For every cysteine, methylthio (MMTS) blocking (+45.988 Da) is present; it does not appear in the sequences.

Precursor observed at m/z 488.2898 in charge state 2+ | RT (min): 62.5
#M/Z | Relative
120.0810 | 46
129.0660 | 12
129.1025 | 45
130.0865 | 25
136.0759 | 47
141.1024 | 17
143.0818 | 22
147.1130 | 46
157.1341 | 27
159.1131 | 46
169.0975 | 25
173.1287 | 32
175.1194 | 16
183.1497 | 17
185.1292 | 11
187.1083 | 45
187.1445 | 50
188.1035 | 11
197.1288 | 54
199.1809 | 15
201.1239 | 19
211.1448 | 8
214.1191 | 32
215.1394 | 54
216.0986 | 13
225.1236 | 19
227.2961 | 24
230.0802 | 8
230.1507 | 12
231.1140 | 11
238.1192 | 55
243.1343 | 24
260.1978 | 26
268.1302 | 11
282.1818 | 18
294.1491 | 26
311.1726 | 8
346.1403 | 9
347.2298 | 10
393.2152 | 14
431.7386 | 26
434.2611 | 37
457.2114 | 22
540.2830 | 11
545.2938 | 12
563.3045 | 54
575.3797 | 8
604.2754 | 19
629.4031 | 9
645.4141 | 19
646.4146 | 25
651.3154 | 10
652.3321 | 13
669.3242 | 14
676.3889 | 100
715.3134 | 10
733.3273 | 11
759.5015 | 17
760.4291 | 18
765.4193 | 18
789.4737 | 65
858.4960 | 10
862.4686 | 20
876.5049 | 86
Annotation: 147.1130 = y1 | 260.1978 = y2 | 347.2298 = y3 | 434.2611 = y4 | 563.3045 = y5 | 676.3889 = y6 | 789.4737 = y7 | 876.5049 = y8 | 187.1083 = b2 | 129.1025 = y1-H2O | 130.0865 = y1-NH3 | 545.2938 = y5-H2O | 858.4960 = y8-H2O | 169.0975 = b2-H2O | 282.1818 = b3-H2O | 159.1131 = a2
Candidate peptides:
1. VSILESSLK: almost certain, 99%
Mods: none
Elemental formula: C43H78N10O15
Theoretical neutral mass: 974.5648 Da
Backbone bonds with an ion: 8 of 8
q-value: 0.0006
Measured neutral mass: 974.565 Da

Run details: The sample derives from Arabidopsis thaliana. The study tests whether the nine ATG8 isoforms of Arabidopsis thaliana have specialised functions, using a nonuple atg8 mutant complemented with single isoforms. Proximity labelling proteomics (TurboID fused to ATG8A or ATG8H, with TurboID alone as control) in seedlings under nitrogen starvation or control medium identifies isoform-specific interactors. Seedlings in ½ MS or nitrogen-free ½ MS overnight, 50 µM biotin 1 h; streptavidin pull-down, on-bead trypsin digestion; nanoLC C18 120 min gradient, Orbitrap Exploris 480 DDA with FAIMS (CV −45/−60/−75 V). Recorded for this sample: strain: Col-0; material: seedlings, 7-day-old; extract: streptavidin pull-down of biotinylated proteins, on-bead trypsin digest. Protease for the digest: trypsin. Fragmentation was carried out by HCD, with Orbitrap Exploris 480 as the instrument.